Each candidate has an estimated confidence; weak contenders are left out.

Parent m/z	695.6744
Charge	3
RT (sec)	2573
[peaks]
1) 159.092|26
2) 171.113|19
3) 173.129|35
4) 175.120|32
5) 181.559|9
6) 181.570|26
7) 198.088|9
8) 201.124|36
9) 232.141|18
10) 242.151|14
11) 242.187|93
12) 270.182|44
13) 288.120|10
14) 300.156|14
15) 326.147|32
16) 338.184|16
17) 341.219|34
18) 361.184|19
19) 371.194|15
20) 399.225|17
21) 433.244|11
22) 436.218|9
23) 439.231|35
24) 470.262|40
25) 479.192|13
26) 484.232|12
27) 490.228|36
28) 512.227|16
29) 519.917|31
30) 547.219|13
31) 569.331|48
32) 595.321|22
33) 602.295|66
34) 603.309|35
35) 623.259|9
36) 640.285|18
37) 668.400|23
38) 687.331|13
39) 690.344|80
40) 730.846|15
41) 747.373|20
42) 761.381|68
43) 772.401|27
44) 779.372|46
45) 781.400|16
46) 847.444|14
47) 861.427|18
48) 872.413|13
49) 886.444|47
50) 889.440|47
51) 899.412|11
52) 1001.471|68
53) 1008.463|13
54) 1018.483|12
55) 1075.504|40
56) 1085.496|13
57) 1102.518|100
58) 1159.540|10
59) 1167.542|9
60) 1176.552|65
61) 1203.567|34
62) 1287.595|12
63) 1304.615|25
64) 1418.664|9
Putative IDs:
- K(ac)VPNNWQTGEQASLEEGR - 90%
- (ac)-KVPNNWQTGEQASLEEGR - 5%
The fragments leave the site open.
Formula: C88H137N27O32; Precursor mass error: +4.3 ppm; Share of listed intensity explained: 48%; Bond coverage: 14 of 17; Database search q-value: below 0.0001; From protein: Protein EMP47 (EMP47, P43555); Measured neutral mass: 2084.001 Da; Order not shown by the fragments: K1-V2, P3-N5
Fragment matches, assuming the first: 159.092 = Imm-W, 173.129 = internal-SL-CO, 175.120 = y1, 201.124 = internal-SL, 232.141 = y2, 242.187 = a2, 270.182 = b2, 288.120 = internal-TGE, 326.147 = internal-PNN, 361.184 = y3, 436.218 = y8-H2O++, 490.228 = y4, 512.227 = internal-PNNW, 595.321 = b5, 603.309 = y5, 640.285 = internal-PNNWQ, 690.344 = y6, 761.381 = y7, 781.400 = b6, 872.413 = y8-NH3, 889.440 = y8, 899.412 = y16-H2O++, 1018.483 = y9, 1075.504 = y10, 1176.552 = y11, 1287.595 = y12-NH3, 1304.615 = y12

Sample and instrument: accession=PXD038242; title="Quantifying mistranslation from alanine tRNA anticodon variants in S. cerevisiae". Sample: Saccharomyces cerevisiae. Sample conditions: material: cells; medium: medium lacking leucine and uracil. Digestion enzyme: trypsin. Instrument: Orbitrap Eclipse (fragmentation by HCD).